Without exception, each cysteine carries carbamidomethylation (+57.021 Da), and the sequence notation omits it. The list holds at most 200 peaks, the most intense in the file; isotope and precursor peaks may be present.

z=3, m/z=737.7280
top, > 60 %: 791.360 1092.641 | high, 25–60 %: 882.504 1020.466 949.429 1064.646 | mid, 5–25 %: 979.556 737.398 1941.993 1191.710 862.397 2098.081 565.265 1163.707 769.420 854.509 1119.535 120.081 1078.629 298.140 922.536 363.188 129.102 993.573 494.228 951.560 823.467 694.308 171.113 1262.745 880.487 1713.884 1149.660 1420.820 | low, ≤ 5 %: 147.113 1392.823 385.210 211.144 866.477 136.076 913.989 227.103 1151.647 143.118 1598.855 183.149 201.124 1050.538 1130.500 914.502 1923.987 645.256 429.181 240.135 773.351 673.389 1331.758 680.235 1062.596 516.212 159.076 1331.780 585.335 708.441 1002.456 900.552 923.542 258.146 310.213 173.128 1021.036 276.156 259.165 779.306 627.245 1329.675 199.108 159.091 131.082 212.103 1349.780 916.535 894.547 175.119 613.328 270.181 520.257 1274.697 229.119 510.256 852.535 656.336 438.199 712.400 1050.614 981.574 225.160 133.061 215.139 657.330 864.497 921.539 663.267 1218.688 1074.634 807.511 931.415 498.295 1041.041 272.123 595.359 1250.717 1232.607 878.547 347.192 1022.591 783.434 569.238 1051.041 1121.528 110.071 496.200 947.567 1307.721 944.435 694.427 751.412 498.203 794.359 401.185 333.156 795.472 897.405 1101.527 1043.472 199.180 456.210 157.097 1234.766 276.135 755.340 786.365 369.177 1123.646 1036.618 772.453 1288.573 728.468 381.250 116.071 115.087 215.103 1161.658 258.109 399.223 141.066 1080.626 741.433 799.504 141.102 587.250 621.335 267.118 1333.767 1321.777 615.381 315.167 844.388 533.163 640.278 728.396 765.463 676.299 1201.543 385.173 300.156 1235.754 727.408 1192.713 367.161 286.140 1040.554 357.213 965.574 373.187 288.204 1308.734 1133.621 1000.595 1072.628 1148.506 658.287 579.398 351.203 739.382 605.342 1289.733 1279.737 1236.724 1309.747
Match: LGVDLDRLPLVASAPEAMSEK (almost certain)
Elemental formula: C96H163N25O32S
Matched intensity: 71%
Backbone bonds with an ion: 20 of 20
Order not fixed by the main ion series: none
Assigned peaks:
129.102 y1-18
131.082 int(AS-28)
141.066 int(AS-18)
143.118 a2
147.113 y1
157.097 int(GV)
159.076 int(AS)
171.113 b2
183.149 int(LP-28)
199.108 int(PE-28)
201.124 int(DL-28)
211.144 int(LP)
215.103 int(VD)
227.103 int(PE)
229.119 int(DL)
258.146 y2-18
270.181 b3
272.123 int(GVD)
276.156 y2
298.140 int(APE)
310.213 int(PLV)
357.213 a4
363.188 y3
369.177 int(APEA)
381.250 int(PLVA)
385.173 int(SAPE)
385.210 b4
429.181 int(PEAM)
494.228 y4
498.295 b5
516.212 int(PEAMS)
565.265 y5
645.256 int(PEAMSE)
656.336 y13-18^2
676.299 y6-18
694.308 y6
751.412 b7-18
769.420 b7
773.351 y7-18
791.360 y7
844.388 y8-18
854.509 a8
862.397 y8
864.497 b8-18
882.504 b8
913.989 y17^2
931.415 y9-18
949.429 y9
951.560 a9
979.556 b9
1002.456 y10-18
1020.466 y10
1021.036 y19^2
1041.041 y20-17^2
1064.646 a10
1074.634 b10-18
1092.641 b10
1101.527 y11-18
1119.535 y11
1191.710 b11
1192.713 b11 isotope
1262.745 b12
1321.777 a13
1329.675 y13
1331.758 b13-18
1349.780 b13
1392.823 a14
1420.820 b14
1598.855 y15
1713.884 y16
1923.987 y18-18
1941.993 y18
2098.081 y20
Further peaks fit a co-eluting peptide: DCGAEFVFSASEQEFYAEK, 3+, precursor 738.65. Ions: y3 347.192, y4 510.256, b5 533.163, b6 680.235, b7 779.306, y6 786.365, y8 1043.472, y9 1130.500, y10 1201.543, y11 1288.573

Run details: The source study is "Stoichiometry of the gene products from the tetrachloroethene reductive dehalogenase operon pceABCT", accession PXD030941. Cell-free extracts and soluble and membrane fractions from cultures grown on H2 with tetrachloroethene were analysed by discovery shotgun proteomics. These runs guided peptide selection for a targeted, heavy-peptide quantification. Proteolytic enzyme: trypsin. Instrument of acquisition: Orbitrap Exploris 480.